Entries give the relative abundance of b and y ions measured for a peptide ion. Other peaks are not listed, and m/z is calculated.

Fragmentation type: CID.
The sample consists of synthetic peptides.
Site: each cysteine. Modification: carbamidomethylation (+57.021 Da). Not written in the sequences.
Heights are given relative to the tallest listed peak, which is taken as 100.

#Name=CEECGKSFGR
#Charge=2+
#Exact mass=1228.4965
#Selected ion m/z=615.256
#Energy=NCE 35
175.119 (3%) "y1"
232.140 (10%) "y2"
290.081 (35%) "b2"
326.182 (2%) "y6++"
379.209 (28%) "y3"
382.639 (1%) "b6++"
406.198 (17%) "y7++"
419.123 (35%) "b3"
426.155 (1%) "b7++"
466.241 (100%) "y4"
470.719 (37%) "y8++"
499.689 (3%) "b8++"
528.200 (6%) "b9++"
535.240 (14%) "y9++"
579.154 (33%) "b4"
594.336 (38%) "y5"
636.175 (7%) "b5"
651.357 (61%) "y6"
764.270 (25%) "b6"
811.388 (73%) "y7"
851.302 (9%) "b7"
940.431 (74%) "y8"
998.371 (5%) "b8"
1055.392 (11%) "b9"
1069.473 (2%) "y9"
END

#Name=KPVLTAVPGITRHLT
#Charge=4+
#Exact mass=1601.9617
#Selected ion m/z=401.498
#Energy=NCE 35
120.066 (2%) "y1"
163.115 (1%) "b3++"
176.108 (1%) "y4+++"
209.791 (1%) "y5+++"
219.657 (1%) "b4++"
226.155 (2%) "b2"
233.150 (1%) "y2"
247.485 (1%) "y6+++"
270.181 (5%) "b5++"
298.843 (36%) "y8+++"
305.700 (3%) "b6++"
314.182 (1%) "y5++"
325.223 (2%) "b3"
331.866 (8%) "y9+++"
355.234 (29%) "b7++"
355.545 (29%) "y10+++"
370.208 (2%) "y3"
389.228 (11%) "y11+++"
411.927 (1%) "b12+++"
432.271 (1%) "b9++"
438.307 (6%) "b4"
447.761 (100%) "y8++"
457.614 (1%) "b13+++"
459.945 (3%) "y13+++"
492.296 (1%) "y14+++"
495.308 (4%) "b14+++"
497.296 (10%) "y9++"
526.310 (1%) "y4"
532.814 (15%) "y10++"
539.337 (2%) "b11++"
539.355 (2%) "b5"
583.338 (5%) "y11++"
610.392 (17%) "b6"
617.388 (1%) "b12++"
627.357 (1%) "y5"
689.414 (1%) "y13++"
709.461 (4%) "b7"
740.441 (1%) "y6"
742.459 (1%) "b14++"
END

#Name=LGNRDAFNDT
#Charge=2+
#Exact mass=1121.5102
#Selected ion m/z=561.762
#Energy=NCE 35
171.113 (1%) "b2"
235.092 (4%) "y2"
285.156 (1%) "b3"
314.164 (2%) "b6++"
349.135 (4%) "y3"
387.698 (1%) "b7++"
419.688 (1%) "y7++"
441.257 (4%) "b4"
444.720 (5%) "b8++"
476.710 (2%) "y8++"
496.204 (7%) "y4"
502.233 (100%) "b9++"
505.220 (2%) "y9++"
556.284 (3%) "b5"
567.241 (1%) "y5"
627.321 (14%) "b6"
682.268 (1%) "y6"
774.389 (26%) "b7"
838.369 (1%) "y7"
888.432 (19%) "b8"
952.412 (1%) "y8"
1003.459 (3%) "b9"
1009.433 (1%) "y9"
END

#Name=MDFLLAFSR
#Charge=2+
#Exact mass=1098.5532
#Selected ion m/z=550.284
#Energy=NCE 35
175.119 (4%) "y1"
247.075 (16%) "b2"
262.151 (16%) "y2"
297.174 (1%) "y5++"
394.143 (26%) "b3"
409.219 (51%) "y3"
427.250 (9%) "y7++"
480.257 (100%) "y4"
507.227 (38%) "b4"
593.341 (79%) "y5"
620.311 (53%) "b5"
691.348 (32%) "b6"
706.425 (25%) "y6"
838.417 (17%) "b7"
853.493 (43%) "y7"
925.449 (4%) "b8"
968.520 (12%) "y8"
END

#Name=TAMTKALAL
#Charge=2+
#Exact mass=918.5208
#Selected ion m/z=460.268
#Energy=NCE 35
132.102 (2%) "y1"
173.092 (30%) "b2"
203.139 (14%) "y2"
258.181 (1%) "y5++"
267.141 (1%) "b5++"
302.660 (1%) "b6++"
304.133 (7%) "b3"
308.705 (1%) "y6++"
316.223 (1%) "y3"
359.202 (1%) "b7++"
374.225 (29%) "y7++"
387.260 (4%) "y4"
394.720 (11%) "b8++"
405.180 (6%) "b4"
409.744 (1%) "y8++"
515.355 (10%) "y5"
533.275 (2%) "b5"
604.312 (3%) "b6"
616.403 (38%) "y6"
717.396 (24%) "b7"
747.443 (100%) "y7"
788.433 (31%) "b8"
818.480 (2%) "y8"
END

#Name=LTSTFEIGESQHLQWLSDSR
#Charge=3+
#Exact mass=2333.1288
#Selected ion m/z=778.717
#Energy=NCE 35
262.151 (6%) "y2"
289.151 (1%) "y5++"
302.171 (1%) "b3"
377.178 (1%) "y3"
403.219 (1%) "b4"
446.220 (1%) "y7++"
464.210 (7%) "y4"
502.762 (2%) "y8++"
550.287 (5%) "b5"
571.291 (6%) "y9++"
577.294 (8%) "y5"
635.320 (6%) "y10++"
665.817 (5%) "b12++"
678.836 (29%) "y11++"
679.330 (29%) "b6"
722.359 (6%) "b13++"
743.358 (18%) "y12++"
763.373 (21%) "y6"
771.868 (26%) "y13++"
786.389 (2%) "b14++"
792.414 (5%) "b7"
828.410 (32%) "y14++"
879.428 (7%) "b15++"
891.432 (7%) "y7"
892.932 (51%) "y15++"
935.970 (5%) "b16++"
966.466 (34%) "y16++"
978.478 (4%) "b9"
979.486 (3%) "b17++"
1004.516 (3%) "y8"
1037.000 (13%) "b18++"
1060.506 (100%) "y18++"
1065.510 (2%) "b10"
1080.516 (3%) "b19++"
1141.575 (1%) "y9"
1193.568 (2%) "b11"
1269.633 (1%) "y10"
1330.627 (1%) "b12"
1443.711 (1%) "b13"
1485.708 (1%) "y12"
1571.770 (1%) "b14"
1655.814 (1%) "y14"
END

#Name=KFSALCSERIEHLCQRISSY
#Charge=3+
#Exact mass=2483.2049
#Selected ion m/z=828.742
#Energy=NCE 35
269.113 (1%) "y2"
274.166 (1%) "b5++"
276.171 (3%) "b2"
313.169 (1%) "y5++"
354.181 (1%) "b6++"
356.145 (1%) "y3"
363.203 (1%) "b3"
377.198 (1%) "y6++"
434.240 (1%) "b4"
457.213 (2%) "y7++"
462.218 (1%) "b8++"
469.229 (1%) "y4"
513.755 (2%) "y8++"
540.269 (1%) "b9++"
547.324 (3%) "b5"
582.285 (8%) "y9++"
625.330 (3%) "y5"
661.332 (8%) "b11++"
703.348 (2%) "y11++"
707.354 (8%) "b6"
729.862 (11%) "b12++"
753.389 (5%) "y6"
781.399 (8%) "y12++"
786.404 (27%) "b13++"
794.387 (3%) "b7"
845.920 (3%) "y13++"
866.419 (2%) "b14++"
889.436 (9%) "y14++"
913.420 (10%) "y7"
923.429 (3%) "b8"
930.448 (1%) "b15++"
969.451 (30%) "y15++"
1008.499 (2%) "b16++"
1025.994 (31%) "y16++"
1026.504 (31%) "y8"
1061.512 (20%) "y17++"
1065.041 (3%) "b17++"
1079.530 (1%) "b9"
1105.028 (100%) "y18++"
1108.557 (1%) "b18++"
1152.073 (4%) "b19++"
1163.563 (8%) "y9"
1178.562 (89%) "y19++"
1192.614 (1%) "b10"
1292.605 (1%) "y10"
1321.657 (1%) "b11"
1405.689 (1%) "y11"
1458.716 (1%) "b12"
END

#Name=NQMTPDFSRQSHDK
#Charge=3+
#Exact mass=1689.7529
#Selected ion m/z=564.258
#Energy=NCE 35
200.103 (1%) "y3++"
243.109 (10%) "b2"
243.619 (10%) "y4++"
262.140 (1%) "y2"
374.149 (4%) "b3"
385.699 (1%) "y6++"
399.199 (1%) "y3"
429.215 (1%) "y7++"
475.197 (2%) "b4"
486.231 (1%) "y4"
502.749 (7%) "y8++"
539.243 (5%) "b9++"
560.263 (1%) "y9++"
572.250 (1%) "b5"
603.272 (1%) "b10++"
608.789 (21%) "y10++"
614.289 (1%) "y5"
687.277 (2%) "b6"
724.833 (100%) "y12++"
770.390 (1%) "y6"
772.831 (2%) "b13++"
788.862 (1%) "y13++"
834.345 (1%) "b7"
857.422 (1%) "y7"
921.377 (1%) "b8"
1004.491 (1%) "y8"
1119.518 (1%) "y9"
1317.618 (1%) "y11"
END

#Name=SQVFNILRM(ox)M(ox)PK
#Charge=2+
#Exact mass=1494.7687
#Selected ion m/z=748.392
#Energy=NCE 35
216.098 (25%) "b2"
244.166 (66%) "y2"
315.166 (45%) "b3"
391.201 (21%) "y3"
404.214 (5%) "y6++"
462.235 (14%) "b4"
479.777 (9%) "b8++"
517.778 (19%) "y8++"
538.236 (26%) "y4"
553.295 (51%) "b9++"
576.278 (15%) "b5"
591.312 (53%) "y9++"
640.846 (41%) "y10++"
675.339 (51%) "b11++"
689.362 (46%) "b6"
694.337 (68%) "y5"
802.446 (20%) "b7"
807.422 (47%) "y6"
920.506 (22%) "y7"
958.547 (65%) "b8"
1034.549 (45%) "y8"
1105.582 (28%) "b9"
1181.617 (28%) "y9"
1252.618 (100%) "b10"
1280.685 (9%) "y10"
1349.670 (6%) "b11"
END

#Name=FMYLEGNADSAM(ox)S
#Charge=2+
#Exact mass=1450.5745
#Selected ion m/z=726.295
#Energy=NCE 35
253.085 (17%) "y2"
279.116 (10%) "b2"
324.122 (10%) "y3"
411.154 (17%) "y4"
442.180 (51%) "b3"
526.181 (41%) "y5"
555.264 (54%) "b4"
597.218 (79%) "y6"
684.306 (100%) "b5"
711.261 (27%) "y7"
741.328 (10%) "b6"
768.283 (98%) "y8"
855.371 (58%) "b7"
897.325 (79%) "y9"
926.408 (48%) "b8"
1010.410 (33%) "y10"
1041.435 (33%) "b9"
1128.467 (13%) "b10"
1173.473 (34%) "y11"
1199.504 (46%) "b11"
1304.513 (3%) "y12"
END

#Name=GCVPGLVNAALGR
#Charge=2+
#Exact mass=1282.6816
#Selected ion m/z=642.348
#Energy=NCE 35
218.059 (7%) "b2"
232.140 (3%) "y2"
301.174 (1%) "y6++"
317.128 (15%) "b3"
345.224 (3%) "y3"
407.251 (1%) "y8++"
414.181 (2%) "b4"
416.262 (3%) "y4"
435.761 (1%) "y9++"
471.202 (1%) "b5"
484.288 (100%) "y10++"
487.299 (2%) "y5"
533.822 (20%) "y11++"
584.286 (11%) "b6"
601.342 (10%) "y6"
683.354 (7%) "b7"
700.410 (12%) "y7"
797.397 (2%) "b8"
813.494 (2%) "y8"
868.435 (5%) "b9"
870.516 (6%) "y9"
939.472 (3%) "b10"
967.568 (90%) "y10"
1052.556 (6%) "b11"
1066.637 (3%) "y11"
1109.577 (4%) "b12"
END

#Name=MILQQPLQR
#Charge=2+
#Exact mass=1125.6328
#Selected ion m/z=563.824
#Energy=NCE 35
175.119 (5%) "y1"
245.132 (30%) "b2"
257.161 (3%) "y4++"
303.178 (10%) "y2"
321.190 (1%) "y5++"
358.216 (18%) "b3"
385.219 (7%) "y6++"
416.262 (9%) "y3"
441.761 (66%) "y7++"
486.274 (29%) "b4"
498.303 (12%) "y8++"
513.314 (100%) "y4"
614.333 (57%) "b5"
641.373 (80%) "y5"
711.386 (3%) "b6"
769.432 (49%) "y6"
824.470 (8%) "b7"
882.516 (61%) "y7"
952.528 (15%) "b8"
995.600 (1%) "y8"
END